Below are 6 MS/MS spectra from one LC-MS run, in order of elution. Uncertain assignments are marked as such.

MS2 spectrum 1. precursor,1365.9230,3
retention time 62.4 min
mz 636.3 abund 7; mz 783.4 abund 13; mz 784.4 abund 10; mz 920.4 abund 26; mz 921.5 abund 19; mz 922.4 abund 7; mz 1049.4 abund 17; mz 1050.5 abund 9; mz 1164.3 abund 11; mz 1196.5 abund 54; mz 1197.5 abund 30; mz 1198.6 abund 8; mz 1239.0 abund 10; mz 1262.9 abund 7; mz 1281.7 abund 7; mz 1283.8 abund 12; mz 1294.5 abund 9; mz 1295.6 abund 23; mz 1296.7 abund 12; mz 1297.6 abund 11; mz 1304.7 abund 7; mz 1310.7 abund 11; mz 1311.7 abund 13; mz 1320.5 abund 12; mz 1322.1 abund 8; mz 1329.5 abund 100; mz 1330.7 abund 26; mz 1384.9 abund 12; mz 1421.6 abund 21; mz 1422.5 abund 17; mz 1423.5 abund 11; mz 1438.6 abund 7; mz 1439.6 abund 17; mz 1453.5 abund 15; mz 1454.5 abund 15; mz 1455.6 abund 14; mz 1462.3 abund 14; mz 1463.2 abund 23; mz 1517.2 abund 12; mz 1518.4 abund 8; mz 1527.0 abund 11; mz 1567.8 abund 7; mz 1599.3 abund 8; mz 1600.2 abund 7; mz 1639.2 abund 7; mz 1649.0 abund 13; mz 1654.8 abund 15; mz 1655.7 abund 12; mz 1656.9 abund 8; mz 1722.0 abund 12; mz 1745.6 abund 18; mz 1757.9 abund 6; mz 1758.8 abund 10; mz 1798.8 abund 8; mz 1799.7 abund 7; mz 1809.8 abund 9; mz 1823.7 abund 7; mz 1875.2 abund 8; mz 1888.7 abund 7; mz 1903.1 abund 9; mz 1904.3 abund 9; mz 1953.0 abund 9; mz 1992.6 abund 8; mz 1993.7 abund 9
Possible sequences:
- QYWEYQFQHQPSQEEC[Carbamidomethyl]EGSSLSAVFEHFAMMQ[Deamidated]R (10%)
- QYWEYQ[Deamidated]FQHQPSQEEC[Carbamidomethyl]EGSSLSAVFEHFAMMQR (10%)
- QYWEYQFQHQPSQ[Deamidated]EEC[Carbamidomethyl]EGSSLSAVFEHFAMMQR (5%)
- QYWEYQFQHQ[Deamidated]PSQEEC[Carbamidomethyl]EGSSLSAVFEHFAMMQR (5%)
The peaks do not settle the modification site.
Assigned peaks, taking the likeliest candidate:
mz 636.3 abund 7 ?; mz 783.4 abund 13 ?; mz 784.4 abund 10 ?; mz 920.4 abund 26 ?; mz 921.5 abund 19 ?; mz 922.4 abund 7 ?; mz 1049.4 abund 17 ?; mz 1050.5 abund 9 ?; mz 1164.3 abund 11 ?; mz 1196.5 abund 54 ?; mz 1197.5 abund 30 ?; mz 1198.6 abund 8 ?; mz 1239.0 abund 10 ?; mz 1262.9 abund 7 ?; mz 1281.7 abund 7 ?; mz 1283.8 abund 12 ?; mz 1294.5 abund 9 ?; mz 1295.6 abund 23 ?; mz 1296.7 abund 12 ?; mz 1297.6 abund 11 ?; mz 1304.7 abund 7 ?; mz 1310.7 abund 11 b9; mz 1311.7 abund 13 ?; mz 1320.5 abund 12 y23-18^2; mz 1322.1 abund 8 ?; mz 1329.5 abund 100 y23^2; mz 1330.7 abund 26 ?; mz 1384.9 abund 12 ?; mz 1421.6 abund 21 b10-17; mz 1422.5 abund 17 b10-17 M+1; mz 1423.5 abund 11 ?; mz 1438.6 abund 7 b10; mz 1439.6 abund 17 ?; mz 1453.5 abund 15 ?; mz 1454.5 abund 15 y12; mz 1455.6 abund 14 y12 M+1; mz 1462.3 abund 14 y25^2; mz 1463.2 abund 23 ?; mz 1517.2 abund 12 y26-18^2; mz 1518.4 abund 8 ?; mz 1527.0 abund 11 ?; mz 1567.8 abund 7 y13; mz 1599.3 abund 8 ?; mz 1600.2 abund 7 ?; mz 1639.2 abund 7 ?; mz 1649.0 abund 13 ?; mz 1654.8 abund 15 y14; mz 1655.7 abund 12 y14 M+1; mz 1656.9 abund 8 ?; mz 1722.0 abund 12 ?; mz 1745.6 abund 18 y29^2; mz 1757.9 abund 6 ?; mz 1758.8 abund 10 ?; mz 1798.8 abund 8 y16; mz 1799.7 abund 7 y16 M+1; mz 1809.8 abund 9 y30^2; mz 1823.7 abund 7 ?; mz 1875.2 abund 8 ?; mz 1888.7 abund 7 ?; mz 1903.1 abund 9 y31^2; mz 1904.3 abund 9 ?; mz 1953.0 abund 9 ?; mz 1992.6 abund 8 ?; mz 1993.7 abund 9 ?

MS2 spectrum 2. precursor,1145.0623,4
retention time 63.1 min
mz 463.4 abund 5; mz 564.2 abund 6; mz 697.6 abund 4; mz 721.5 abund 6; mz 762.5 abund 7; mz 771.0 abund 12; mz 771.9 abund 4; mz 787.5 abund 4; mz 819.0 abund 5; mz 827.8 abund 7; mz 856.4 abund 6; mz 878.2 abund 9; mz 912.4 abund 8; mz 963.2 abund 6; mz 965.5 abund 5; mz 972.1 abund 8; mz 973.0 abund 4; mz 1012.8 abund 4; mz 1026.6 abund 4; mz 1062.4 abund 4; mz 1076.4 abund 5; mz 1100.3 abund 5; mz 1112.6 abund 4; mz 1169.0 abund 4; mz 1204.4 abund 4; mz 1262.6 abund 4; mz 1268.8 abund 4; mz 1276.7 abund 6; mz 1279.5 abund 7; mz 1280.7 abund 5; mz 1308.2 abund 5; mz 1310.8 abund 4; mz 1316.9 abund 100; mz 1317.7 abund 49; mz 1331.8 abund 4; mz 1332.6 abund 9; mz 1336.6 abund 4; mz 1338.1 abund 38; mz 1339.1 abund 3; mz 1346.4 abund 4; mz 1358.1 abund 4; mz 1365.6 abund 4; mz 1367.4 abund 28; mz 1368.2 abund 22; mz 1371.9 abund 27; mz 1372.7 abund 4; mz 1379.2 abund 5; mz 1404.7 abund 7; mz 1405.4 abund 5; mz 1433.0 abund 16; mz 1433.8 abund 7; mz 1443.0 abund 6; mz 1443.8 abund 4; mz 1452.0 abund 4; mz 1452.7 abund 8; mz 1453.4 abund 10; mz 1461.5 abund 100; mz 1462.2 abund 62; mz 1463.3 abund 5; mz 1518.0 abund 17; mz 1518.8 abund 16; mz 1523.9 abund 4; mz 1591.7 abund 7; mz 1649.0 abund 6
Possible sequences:
- HLIVTPSGC[Carbamidomethyl]GEQNM[Oxidation]IGMTPTVIAVHYLDETEQWEKFGLEK at M+3 (70%)
- HLIVTPSGC[Carbamidomethyl]GEQN[Deamidated]M[Oxidation]IGMTPTVIAVHYLDETEQWEKFGLEK at M+2 (10%)
Deamidation and a 13C precursor both add about 1 Da.
Assigned peaks, taking the likeliest candidate:
mz 463.4 abund 5 b4; mz 564.2 abund 6 b5; mz 697.6 abund 4 ?; mz 721.5 abund 6 y6; mz 762.5 abund 7 ?; mz 771.0 abund 12 b14^2; mz 771.9 abund 4 ?; mz 787.5 abund 4 b8-18; mz 819.0 abund 5 ?; mz 827.8 abund 7 ?; mz 856.4 abund 6 ?; mz 878.2 abund 9 y22^3; mz 912.4 abund 8 ?; mz 963.2 abund 6 ?; mz 965.5 abund 5 b9; mz 972.1 abund 8 b18^2; mz 973.0 abund 4 ?; mz 1012.8 abund 4 ?; mz 1026.6 abund 4 y16^2; mz 1062.4 abund 4 ?; mz 1076.4 abund 5 ?; mz 1100.3 abund 5 ?; mz 1112.6 abund 4 ?; mz 1169.0 abund 4 ?; mz 1204.4 abund 4 ?; mz 1262.6 abund 4 ?; mz 1268.8 abund 4 ?; mz 1276.7 abund 6 ?; mz 1279.5 abund 7 b12; mz 1280.7 abund 5 b12 M+1; mz 1308.2 abund 5 ?; mz 1310.8 abund 4 ?; mz 1316.9 abund 100 y22^2; mz 1317.7 abund 49 ?; mz 1331.8 abund 4 ?; mz 1332.6 abund 9 ?; mz 1336.6 abund 4 ?; mz 1338.1 abund 38 y35^3; mz 1339.1 abund 3 ?; mz 1346.4 abund 4 ?; mz 1358.1 abund 4 ?; mz 1365.6 abund 4 ?; mz 1367.4 abund 28 y23^2; mz 1368.2 abund 22 ?; mz 1371.9 abund 27 ?; mz 1372.7 abund 4 ?; mz 1379.2 abund 5 ?; mz 1404.7 abund 7 ?; mz 1405.4 abund 5 ?; mz 1433.0 abund 16 y24^2; mz 1433.8 abund 7 ?; mz 1443.0 abund 6 ?; mz 1443.8 abund 4 ?; mz 1452.0 abund 4 ?; mz 1452.7 abund 8 y25-18^2 or y25-17^2; mz 1453.4 abund 10 ?; mz 1461.5 abund 100 y25^2; mz 1462.2 abund 62 ?; mz 1463.3 abund 5 ?; mz 1518.0 abund 17 y26^2; mz 1518.8 abund 16 ?; mz 1523.9 abund 4 ?; mz 1591.7 abund 7 ?; mz 1649.0 abund 6 ?

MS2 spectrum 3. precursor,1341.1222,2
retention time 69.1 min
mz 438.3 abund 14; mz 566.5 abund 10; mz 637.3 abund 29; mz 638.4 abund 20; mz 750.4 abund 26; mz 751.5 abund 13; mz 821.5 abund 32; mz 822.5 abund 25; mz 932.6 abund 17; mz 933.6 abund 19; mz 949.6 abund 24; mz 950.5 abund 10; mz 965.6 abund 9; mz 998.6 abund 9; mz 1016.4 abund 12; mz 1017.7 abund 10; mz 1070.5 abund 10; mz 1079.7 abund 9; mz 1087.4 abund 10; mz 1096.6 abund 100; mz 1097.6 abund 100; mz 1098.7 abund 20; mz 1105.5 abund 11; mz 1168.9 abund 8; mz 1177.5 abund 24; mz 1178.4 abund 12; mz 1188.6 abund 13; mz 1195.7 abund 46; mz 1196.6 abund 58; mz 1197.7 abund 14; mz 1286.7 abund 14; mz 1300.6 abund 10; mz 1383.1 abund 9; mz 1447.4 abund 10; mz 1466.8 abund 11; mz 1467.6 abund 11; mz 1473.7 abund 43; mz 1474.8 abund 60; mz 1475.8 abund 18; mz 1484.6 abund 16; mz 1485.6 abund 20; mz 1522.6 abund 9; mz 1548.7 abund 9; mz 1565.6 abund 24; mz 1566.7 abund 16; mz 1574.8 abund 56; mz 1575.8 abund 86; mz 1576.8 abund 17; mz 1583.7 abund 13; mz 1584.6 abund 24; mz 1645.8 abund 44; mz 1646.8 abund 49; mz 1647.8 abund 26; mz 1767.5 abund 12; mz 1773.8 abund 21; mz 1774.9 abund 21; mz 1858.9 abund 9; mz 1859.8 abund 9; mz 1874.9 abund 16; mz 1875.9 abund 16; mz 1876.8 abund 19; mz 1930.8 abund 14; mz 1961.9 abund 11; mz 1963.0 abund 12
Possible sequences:
- YYGGGYGSTQATFMVFQ[Deamidated]ALAQYQK at M+1 (85%)
Matched intensity: 51%
Order not shown by the fragments: G3-G7, S8-T9, F13-M14, A20-Q21, Y22-K24
Assigned peaks:
mz 438.3 abund 14 y3; mz 566.5 abund 10 ?; mz 637.3 abund 29 y5; mz 638.4 abund 20 ?; mz 750.4 abund 26 y6; mz 751.5 abund 13 y6 M+1; mz 821.5 abund 32 y7; mz 822.5 abund 25 ?; mz 932.6 abund 17 y8-18; mz 933.6 abund 19 ?; mz 949.6 abund 24 ?; mz 950.5 abund 10 y8; mz 965.6 abund 9 ?; mz 998.6 abund 9 ?; mz 1016.4 abund 12 b10-18; mz 1017.7 abund 10 ?; mz 1070.5 abund 10 ?; mz 1079.7 abund 9 ?; mz 1087.4 abund 10 b11-18; mz 1096.6 abund 100 ?; mz 1097.6 abund 100 y9; mz 1098.7 abund 20 y9 M+1; mz 1105.5 abund 11 b11; mz 1168.9 abund 8 ?; mz 1177.5 abund 24 y22^2; mz 1178.4 abund 12 ?; mz 1188.6 abund 13 b12-18; mz 1195.7 abund 46 ?; mz 1196.6 abund 58 y10; mz 1197.7 abund 14 y10 M+1; mz 1286.7 abund 14 ?; mz 1300.6 abund 10 ?; mz 1383.1 abund 9 ?; mz 1447.4 abund 10 ?; mz 1466.8 abund 11 ?; mz 1467.6 abund 11 ?; mz 1473.7 abund 43 ?; mz 1474.8 abund 60 y12; mz 1475.8 abund 18 y12 M+1; mz 1484.6 abund 16 b14; mz 1485.6 abund 20 ?; mz 1522.6 abund 9 ?; mz 1548.7 abund 9 ?; mz 1565.6 abund 24 ?; mz 1566.7 abund 16 ?; mz 1574.8 abund 56 ?; mz 1575.8 abund 86 y13; mz 1576.8 abund 17 y13 M+1; mz 1583.7 abund 13 b15; mz 1584.6 abund 24 ?; mz 1645.8 abund 44 ?; mz 1646.8 abund 49 y14; mz 1647.8 abund 26 y14 M+1; mz 1767.5 abund 12 ?; mz 1773.8 abund 21 ?; mz 1774.9 abund 21 y15; mz 1858.9 abund 9 y16-17; mz 1859.8 abund 9 ?; mz 1874.9 abund 16 ?; mz 1875.9 abund 16 ?; mz 1876.8 abund 19 ?; mz 1930.8 abund 14 b18; mz 1961.9 abund 11 ?; mz 1963.0 abund 12 y17

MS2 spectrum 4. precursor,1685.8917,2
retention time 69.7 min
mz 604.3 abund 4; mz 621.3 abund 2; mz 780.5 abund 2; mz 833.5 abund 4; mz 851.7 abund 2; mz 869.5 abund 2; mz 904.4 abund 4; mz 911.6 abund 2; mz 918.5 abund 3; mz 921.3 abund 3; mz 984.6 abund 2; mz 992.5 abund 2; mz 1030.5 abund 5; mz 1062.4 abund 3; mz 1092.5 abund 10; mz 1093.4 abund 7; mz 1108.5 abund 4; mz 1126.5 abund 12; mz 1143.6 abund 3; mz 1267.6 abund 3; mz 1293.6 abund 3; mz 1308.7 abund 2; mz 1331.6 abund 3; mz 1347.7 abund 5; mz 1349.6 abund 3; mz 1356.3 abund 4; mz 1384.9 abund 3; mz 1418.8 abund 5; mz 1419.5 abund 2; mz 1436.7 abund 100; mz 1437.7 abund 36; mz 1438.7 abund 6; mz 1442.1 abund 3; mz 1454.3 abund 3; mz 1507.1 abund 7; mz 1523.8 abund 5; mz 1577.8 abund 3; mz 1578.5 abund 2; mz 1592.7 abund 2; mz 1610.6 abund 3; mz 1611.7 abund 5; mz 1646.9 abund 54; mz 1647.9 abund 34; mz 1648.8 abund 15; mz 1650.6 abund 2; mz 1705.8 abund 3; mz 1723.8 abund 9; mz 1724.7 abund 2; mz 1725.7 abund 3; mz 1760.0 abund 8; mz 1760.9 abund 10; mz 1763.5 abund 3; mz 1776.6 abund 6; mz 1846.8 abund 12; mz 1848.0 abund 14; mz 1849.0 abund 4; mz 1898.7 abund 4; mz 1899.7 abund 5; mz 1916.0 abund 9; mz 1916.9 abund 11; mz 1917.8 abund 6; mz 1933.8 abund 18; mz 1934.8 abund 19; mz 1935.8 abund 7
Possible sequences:
- VASVDMGPQQLPDGQSLPIPPVILAELGSDPTK at M+1 (90%)
Matched intensity: 71%
Order not shown by the fragments: V1-L11, P12-Q15, P18-I19, P20-V22, L24-L27, G28-K33
Assigned peaks:
mz 604.3 abund 4 y6; mz 621.3 abund 2 ?; mz 780.5 abund 2 ?; mz 833.5 abund 4 ?; mz 851.7 abund 2 ?; mz 869.5 abund 2 ?; mz 904.4 abund 4 ?; mz 911.6 abund 2 ?; mz 918.5 abund 3 ?; mz 921.3 abund 3 ?; mz 984.6 abund 2 ?; mz 992.5 abund 2 ?; mz 1030.5 abund 5 y10; mz 1062.4 abund 3 ?; mz 1092.5 abund 10 ?; mz 1093.4 abund 7 ?; mz 1108.5 abund 4 b11-18; mz 1126.5 abund 12 b11; mz 1143.6 abund 3 y11; mz 1267.6 abund 3 ?; mz 1293.6 abund 3 ?; mz 1308.7 abund 2 ?; mz 1331.6 abund 3 ?; mz 1347.7 abund 5 ?; mz 1349.6 abund 3 ?; mz 1356.3 abund 4 ?; mz 1384.9 abund 3 ?; mz 1418.8 abund 5 y14-18; mz 1419.5 abund 2 ?; mz 1436.7 abund 100 y14; mz 1437.7 abund 36 y14 M+1; mz 1438.7 abund 6 ?; mz 1442.1 abund 3 ?; mz 1454.3 abund 3 ?; mz 1507.1 abund 7 ?; mz 1523.8 abund 5 b15; mz 1577.8 abund 3 ?; mz 1578.5 abund 2 ?; mz 1592.7 abund 2 b16-18; mz 1610.6 abund 3 b16; mz 1611.7 abund 5 ?; mz 1646.9 abund 54 y16; mz 1647.9 abund 34 y16 M+1; mz 1648.8 abund 15 ?; mz 1650.6 abund 2 ?; mz 1705.8 abund 3 b17-18; mz 1723.8 abund 9 b17; mz 1724.7 abund 2 b17 M+1; mz 1725.7 abund 3 ?; mz 1760.0 abund 8 y17; mz 1760.9 abund 10 y17 M+1; mz 1763.5 abund 3 ?; mz 1776.6 abund 6 ?; mz 1846.8 abund 12 y18; mz 1848.0 abund 14 y18 M+1; mz 1849.0 abund 4 ?; mz 1898.7 abund 4 ?; mz 1899.7 abund 5 ?; mz 1916.0 abund 9 b19-18; mz 1916.9 abund 11 b19-17; mz 1917.8 abund 6 b19-17 M+1; mz 1933.8 abund 18 b19; mz 1934.8 abund 19 b19 M+1; mz 1935.8 abund 7 ?

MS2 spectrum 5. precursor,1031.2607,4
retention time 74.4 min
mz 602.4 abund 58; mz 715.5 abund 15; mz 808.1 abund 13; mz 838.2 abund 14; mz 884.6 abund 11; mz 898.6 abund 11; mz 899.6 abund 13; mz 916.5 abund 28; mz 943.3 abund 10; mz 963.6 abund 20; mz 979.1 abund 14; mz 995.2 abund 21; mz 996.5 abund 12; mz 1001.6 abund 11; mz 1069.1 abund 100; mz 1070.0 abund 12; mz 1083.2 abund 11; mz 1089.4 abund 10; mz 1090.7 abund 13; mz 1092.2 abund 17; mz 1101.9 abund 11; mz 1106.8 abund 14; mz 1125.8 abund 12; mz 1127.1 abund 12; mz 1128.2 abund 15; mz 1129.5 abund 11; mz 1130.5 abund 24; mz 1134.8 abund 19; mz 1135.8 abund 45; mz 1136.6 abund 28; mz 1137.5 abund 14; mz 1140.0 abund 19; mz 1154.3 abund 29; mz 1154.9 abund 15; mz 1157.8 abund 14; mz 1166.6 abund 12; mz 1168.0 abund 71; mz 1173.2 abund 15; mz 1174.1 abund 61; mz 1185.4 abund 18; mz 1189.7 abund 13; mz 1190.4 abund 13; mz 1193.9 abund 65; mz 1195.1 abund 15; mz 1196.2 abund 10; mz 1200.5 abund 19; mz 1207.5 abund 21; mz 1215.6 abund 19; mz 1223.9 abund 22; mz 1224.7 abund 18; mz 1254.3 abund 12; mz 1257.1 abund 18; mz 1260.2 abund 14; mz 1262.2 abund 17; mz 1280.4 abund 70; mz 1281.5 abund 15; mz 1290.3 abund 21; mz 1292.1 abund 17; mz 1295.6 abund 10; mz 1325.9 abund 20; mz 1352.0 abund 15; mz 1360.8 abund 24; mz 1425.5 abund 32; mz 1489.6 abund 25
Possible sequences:
- N[Deamidated]NNEKDMALTAFVLISLQEAKDIC[Carbamidomethyl]EEQ[Deamidated]VNSLPGSITK (15%)
- N[Deamidated]NNEKDMALTAFVLISLQ[Deamidated]EAKDIC[Carbamidomethyl]EEQVNSLPGSITK (10%)
- N[Deamidated]N[Deamidated]NEKDMALTAFVLISLQEAKDIC[Carbamidomethyl]EEQVNSLPGSITK (10%)
- NN[Deamidated]NEKDMALTAFVLISLQEAKDIC[Carbamidomethyl]EEQ[Deamidated]VNSLPGSITK (10%)
The peaks do not settle the modification site.
Assigned peaks, taking the likeliest candidate:
mz 602.4 abund 58 y6; mz 715.5 abund 15 y7; mz 808.1 abund 13 ?; mz 838.2 abund 14 ?; mz 884.6 abund 11 ?; mz 898.6 abund 11 ?; mz 899.6 abund 13 ?; mz 916.5 abund 28 y9; mz 943.3 abund 10 ?; mz 963.6 abund 20 ?; mz 979.1 abund 14 ?; mz 995.2 abund 21 ?; mz 996.5 abund 12 ?; mz 1001.6 abund 11 ?; mz 1069.1 abund 100 y29^3; mz 1070.0 abund 12 ?; mz 1083.2 abund 11 ?; mz 1089.4 abund 10 ?; mz 1090.7 abund 13 ?; mz 1092.2 abund 17 ?; mz 1101.9 abund 11 ?; mz 1106.8 abund 14 ?; mz 1125.8 abund 12 ?; mz 1127.1 abund 12 ?; mz 1128.2 abund 15 ?; mz 1129.5 abund 11 ?; mz 1130.5 abund 24 ?; mz 1134.8 abund 19 ?; mz 1135.8 abund 45 ?; mz 1136.6 abund 28 ?; mz 1137.5 abund 14 ?; mz 1140.0 abund 19 ?; mz 1154.3 abund 29 ?; mz 1154.9 abund 15 ?; mz 1157.8 abund 14 b21-18^2; mz 1166.6 abund 12 b21^2; mz 1168.0 abund 71 ?; mz 1173.2 abund 15 ?; mz 1174.1 abund 61 ?; mz 1185.4 abund 18 ?; mz 1189.7 abund 13 ?; mz 1190.4 abund 13 ?; mz 1193.9 abund 65 ?; mz 1195.1 abund 15 ?; mz 1196.2 abund 10 ?; mz 1200.5 abund 19 ?; mz 1207.5 abund 21 ?; mz 1215.6 abund 19 ?; mz 1223.9 abund 22 ?; mz 1224.7 abund 18 ?; mz 1254.3 abund 12 ?; mz 1257.1 abund 18 ?; mz 1260.2 abund 14 ?; mz 1262.2 abund 17 ?; mz 1280.4 abund 70 y23^2 or b23^2; mz 1281.5 abund 15 ?; mz 1290.3 abund 21 ?; mz 1292.1 abund 17 ?; mz 1295.6 abund 10 ?; mz 1325.9 abund 20 ?; mz 1352.0 abund 15 ?; mz 1360.8 abund 24 b24^2; mz 1425.5 abund 32 b25^2; mz 1489.6 abund 25 ?

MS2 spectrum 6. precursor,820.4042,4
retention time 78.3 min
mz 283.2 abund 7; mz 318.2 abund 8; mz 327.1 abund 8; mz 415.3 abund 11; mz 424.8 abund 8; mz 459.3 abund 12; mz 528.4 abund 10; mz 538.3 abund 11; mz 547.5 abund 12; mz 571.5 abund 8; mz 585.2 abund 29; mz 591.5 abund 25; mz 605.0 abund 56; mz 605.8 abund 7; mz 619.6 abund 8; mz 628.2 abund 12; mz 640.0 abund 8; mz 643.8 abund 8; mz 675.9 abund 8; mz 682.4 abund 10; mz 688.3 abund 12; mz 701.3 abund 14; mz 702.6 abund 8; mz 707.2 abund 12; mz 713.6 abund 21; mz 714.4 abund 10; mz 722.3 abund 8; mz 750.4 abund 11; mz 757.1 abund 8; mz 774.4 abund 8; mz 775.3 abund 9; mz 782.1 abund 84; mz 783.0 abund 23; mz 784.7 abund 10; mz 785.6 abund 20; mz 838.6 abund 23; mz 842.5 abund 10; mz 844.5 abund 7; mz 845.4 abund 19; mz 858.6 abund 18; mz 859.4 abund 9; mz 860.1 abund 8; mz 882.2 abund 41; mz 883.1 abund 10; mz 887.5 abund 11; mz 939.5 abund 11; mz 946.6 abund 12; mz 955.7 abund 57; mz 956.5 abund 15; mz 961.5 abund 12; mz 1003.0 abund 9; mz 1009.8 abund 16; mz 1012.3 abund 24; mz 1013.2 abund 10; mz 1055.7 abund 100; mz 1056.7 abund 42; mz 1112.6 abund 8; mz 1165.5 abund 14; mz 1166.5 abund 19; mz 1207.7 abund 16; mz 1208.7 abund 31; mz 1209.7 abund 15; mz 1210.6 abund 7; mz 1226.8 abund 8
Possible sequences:
- N[Deamidated]VKENIQDNISLFSLGMGFDVDYDFLKR (35%)
- NVKEN[Deamidated]IQDNISLFSLGMGFDVDYDFLKR (25%)
- NVKENIQDN[Deamidated]ISLFSLGMGFDVDYDFLKR (20%)
- NVKENIQ[Deamidated]DNISLFSLGMGFDVDYDFLKR (5%)
The peaks do not settle the modification site.
Assigned peaks, taking the likeliest candidate:
mz 283.2 abund 7 ?; mz 318.2 abund 8 ?; mz 327.1 abund 8 ?; mz 415.3 abund 11 ?; mz 424.8 abund 8 ?; mz 459.3 abund 12 ?; mz 528.4 abund 10 y8^2; mz 538.3 abund 11 ?; mz 547.5 abund 12 ?; mz 571.5 abund 8 ?; mz 585.2 abund 29 ?; mz 591.5 abund 25 ?; mz 605.0 abund 56 ?; mz 605.8 abund 7 ?; mz 619.6 abund 8 ?; mz 628.2 abund 12 ?; mz 640.0 abund 8 ?; mz 643.8 abund 8 ?; mz 675.9 abund 8 ?; mz 682.4 abund 10 b6-17; mz 688.3 abund 12 ?; mz 701.3 abund 14 ?; mz 702.6 abund 8 ?; mz 707.2 abund 12 ?; mz 713.6 abund 21 ?; mz 714.4 abund 10 ?; mz 722.3 abund 8 ?; mz 750.4 abund 11 ?; mz 757.1 abund 8 ?; mz 774.4 abund 8 ?; mz 775.3 abund 9 ?; mz 782.1 abund 84 y13^2; mz 783.0 abund 23 ?; mz 784.7 abund 10 ?; mz 785.6 abund 20 ?; mz 838.6 abund 23 y14^2; mz 842.5 abund 10 ?; mz 844.5 abund 7 ?; mz 845.4 abund 19 ?; mz 858.6 abund 18 ?; mz 859.4 abund 9 ?; mz 860.1 abund 8 ?; mz 882.2 abund 41 y15^2; mz 883.1 abund 10 ?; mz 887.5 abund 11 b16^2; mz 939.5 abund 11 y7-17; mz 946.6 abund 12 ?; mz 955.7 abund 57 y16^2; mz 956.5 abund 15 ?; mz 961.5 abund 12 ?; mz 1003.0 abund 9 ?; mz 1009.8 abund 16 ?; mz 1012.3 abund 24 y17^2; mz 1013.2 abund 10 ?; mz 1055.7 abund 100 y8 or y18^2; mz 1056.7 abund 42 ?; mz 1112.6 abund 8 ?; mz 1165.5 abund 14 ?; mz 1166.5 abund 19 ?; mz 1207.7 abund 16 ?; mz 1208.7 abund 31 ?; mz 1209.7 abund 15 ?; mz 1210.6 abund 7 ?; mz 1226.8 abund 8 y21^2

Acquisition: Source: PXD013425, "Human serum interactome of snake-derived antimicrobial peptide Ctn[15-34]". The origin of the sample is Homo sapiens. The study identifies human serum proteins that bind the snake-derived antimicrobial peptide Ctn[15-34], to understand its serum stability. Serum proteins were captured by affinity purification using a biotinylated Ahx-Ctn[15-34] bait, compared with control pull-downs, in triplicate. For digestion, trypsin was used. Instrument used: LTQ Orbitrap Velos. Fragmentation used: CID. Fragments were measured at unit resolution, so match them within 0.5 m/z.